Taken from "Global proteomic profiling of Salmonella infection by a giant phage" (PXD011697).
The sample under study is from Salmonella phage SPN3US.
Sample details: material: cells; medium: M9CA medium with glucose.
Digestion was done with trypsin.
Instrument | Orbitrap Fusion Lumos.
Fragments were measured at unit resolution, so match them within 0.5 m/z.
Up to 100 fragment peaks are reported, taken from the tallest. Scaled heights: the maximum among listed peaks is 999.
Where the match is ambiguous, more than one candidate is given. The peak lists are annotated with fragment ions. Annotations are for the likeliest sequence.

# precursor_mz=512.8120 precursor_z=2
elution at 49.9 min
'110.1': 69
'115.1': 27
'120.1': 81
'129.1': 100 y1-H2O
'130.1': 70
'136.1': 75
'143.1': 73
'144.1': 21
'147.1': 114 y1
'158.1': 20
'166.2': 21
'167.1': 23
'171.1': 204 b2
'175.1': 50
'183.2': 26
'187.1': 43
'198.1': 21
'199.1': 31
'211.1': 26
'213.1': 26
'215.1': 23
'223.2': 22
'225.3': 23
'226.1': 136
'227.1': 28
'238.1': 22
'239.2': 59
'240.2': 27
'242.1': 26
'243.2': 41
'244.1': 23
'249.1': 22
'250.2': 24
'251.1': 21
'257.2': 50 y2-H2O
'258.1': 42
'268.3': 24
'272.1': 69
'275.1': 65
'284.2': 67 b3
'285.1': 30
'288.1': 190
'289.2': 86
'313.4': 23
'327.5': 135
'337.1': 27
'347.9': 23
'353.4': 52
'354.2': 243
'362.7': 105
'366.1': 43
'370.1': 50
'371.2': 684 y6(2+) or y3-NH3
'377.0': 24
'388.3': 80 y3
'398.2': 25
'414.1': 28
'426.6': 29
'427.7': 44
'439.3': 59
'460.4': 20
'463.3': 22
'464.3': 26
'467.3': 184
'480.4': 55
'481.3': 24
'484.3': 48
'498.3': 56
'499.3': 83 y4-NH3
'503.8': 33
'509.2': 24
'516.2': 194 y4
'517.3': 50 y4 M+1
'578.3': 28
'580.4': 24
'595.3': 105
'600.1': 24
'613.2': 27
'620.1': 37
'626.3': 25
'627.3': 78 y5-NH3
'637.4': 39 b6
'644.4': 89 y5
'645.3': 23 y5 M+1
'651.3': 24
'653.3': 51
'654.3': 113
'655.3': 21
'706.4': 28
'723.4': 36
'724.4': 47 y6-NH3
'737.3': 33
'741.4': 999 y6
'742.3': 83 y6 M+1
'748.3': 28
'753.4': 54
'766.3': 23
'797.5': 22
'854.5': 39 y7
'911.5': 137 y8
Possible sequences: {"LGLPQQLQK": "99%"}
Modifications: none
Monoisotopic mass: 1023.6077 Da